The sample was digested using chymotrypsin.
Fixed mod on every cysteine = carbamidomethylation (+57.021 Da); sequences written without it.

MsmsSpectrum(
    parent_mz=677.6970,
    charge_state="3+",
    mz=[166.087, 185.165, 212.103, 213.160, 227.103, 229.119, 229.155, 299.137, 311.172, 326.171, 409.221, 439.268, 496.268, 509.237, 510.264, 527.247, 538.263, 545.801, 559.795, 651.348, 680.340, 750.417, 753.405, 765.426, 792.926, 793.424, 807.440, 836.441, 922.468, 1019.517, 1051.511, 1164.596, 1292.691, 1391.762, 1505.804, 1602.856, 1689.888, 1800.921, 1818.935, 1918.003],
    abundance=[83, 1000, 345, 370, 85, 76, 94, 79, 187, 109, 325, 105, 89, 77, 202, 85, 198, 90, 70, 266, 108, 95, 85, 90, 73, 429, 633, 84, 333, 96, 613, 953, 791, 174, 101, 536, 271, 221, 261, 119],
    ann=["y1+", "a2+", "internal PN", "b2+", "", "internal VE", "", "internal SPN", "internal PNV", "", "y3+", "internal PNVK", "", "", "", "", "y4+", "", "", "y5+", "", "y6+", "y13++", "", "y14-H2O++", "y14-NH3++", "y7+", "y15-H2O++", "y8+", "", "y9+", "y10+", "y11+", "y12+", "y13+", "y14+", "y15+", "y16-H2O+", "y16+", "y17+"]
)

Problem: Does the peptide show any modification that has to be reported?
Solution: No modification to report.

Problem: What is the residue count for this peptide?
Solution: 18 residues.

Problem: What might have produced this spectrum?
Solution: IVESPNVKLEDGVLESRF
Certainty: 99%
Next best: -

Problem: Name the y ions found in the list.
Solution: y1, y3, y4, y5, y6, y7, y8, y9, y10, y11, y12, y13, y14, y15, y16 and y17.